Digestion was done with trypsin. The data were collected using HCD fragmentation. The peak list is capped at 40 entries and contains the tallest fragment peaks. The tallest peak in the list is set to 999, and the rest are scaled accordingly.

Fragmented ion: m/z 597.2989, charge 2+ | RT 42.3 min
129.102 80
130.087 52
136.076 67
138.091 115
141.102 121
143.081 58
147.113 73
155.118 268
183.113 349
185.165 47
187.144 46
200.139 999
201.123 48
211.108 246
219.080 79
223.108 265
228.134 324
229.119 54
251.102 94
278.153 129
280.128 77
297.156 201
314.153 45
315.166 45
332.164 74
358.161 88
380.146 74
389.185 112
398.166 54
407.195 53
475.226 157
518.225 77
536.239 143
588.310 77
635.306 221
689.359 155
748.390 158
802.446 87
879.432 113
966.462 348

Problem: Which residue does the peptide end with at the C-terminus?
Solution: Lysine, written K.

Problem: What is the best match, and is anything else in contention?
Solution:
- NLSMIVEEMK, 0.99

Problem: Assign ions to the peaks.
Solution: 129.102 -> y1-H2O | 130.087 -> y1-NH3 | 147.113 -> y1 | 183.113 -> int. LS-H2O | 200.139 -> a2 | 201.123 -> int. LS | 211.108 -> b2-NH3 | 219.080 -> int. SM | 228.134 -> b2 | 229.119 -> int. VE | 278.153 -> y2 | 297.156 -> b3-H2O | 314.153 -> int. LSM-H2O | 315.166 -> b3 | 332.164 -> int. LSM | 358.161 -> int. VEE | 389.185 -> y3-H2O | 407.195 -> y3 | 475.226 -> y8-NH3 2+ | 518.225 -> y4-H2O | 536.239 -> y4 | 635.306 -> y5 | 748.390 -> y6 | 879.432 -> y7 | 966.462 -> y8

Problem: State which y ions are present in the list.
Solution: y1, y2, y3, y4, y5, y6, y7 and y8.

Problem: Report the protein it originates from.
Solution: Scavenger receptor class A member 3 (SCARA3, Q6AZY7), residues 430 to 439.